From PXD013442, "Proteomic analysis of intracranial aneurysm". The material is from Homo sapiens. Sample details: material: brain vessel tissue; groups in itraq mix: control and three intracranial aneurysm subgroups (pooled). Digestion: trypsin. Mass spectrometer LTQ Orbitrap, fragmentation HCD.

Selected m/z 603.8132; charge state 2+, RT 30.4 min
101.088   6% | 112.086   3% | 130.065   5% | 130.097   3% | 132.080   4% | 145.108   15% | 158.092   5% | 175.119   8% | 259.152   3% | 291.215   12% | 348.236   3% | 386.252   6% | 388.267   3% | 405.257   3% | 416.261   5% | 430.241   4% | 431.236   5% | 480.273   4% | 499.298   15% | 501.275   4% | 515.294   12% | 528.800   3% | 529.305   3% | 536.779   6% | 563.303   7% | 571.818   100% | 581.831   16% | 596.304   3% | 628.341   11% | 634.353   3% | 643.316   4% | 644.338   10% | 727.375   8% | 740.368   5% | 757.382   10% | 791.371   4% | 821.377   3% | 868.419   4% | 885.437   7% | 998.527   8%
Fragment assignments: 175.119 y_1 | 416.261 y_3 | 563.303 y_4 | 821.377 y_6 | 386.252 b_2 | 515.294 b_3 | 644.338 b_4 | 791.371 b_5 | 158.092 y_1-NH3 | 499.298 y_4-CH4SO | 628.341 y_5-CH4SO | 757.382 y_6-CH4SO | 885.437 y_7-CH4SO | 727.375 b_5-CH4SO | 571.818 precursor-CH4SO^2 | 112.086 imm(R-NH3) | 145.108 cleaved tag
What it could be:
  [iTRAQ4plex]-LQEEM[Oxidation]LQR, 0.99
Chemical formula: C47[13C]3H87N14[15N]O17S; Calculated mass: 1205.6196 Da; Precursor mass error: -6.4 ppm; Protein match: Vimentin (VIM, P08670); Location: 189-196; Species: Homo sapiens; Precursor neutral mass: 1205.612 Da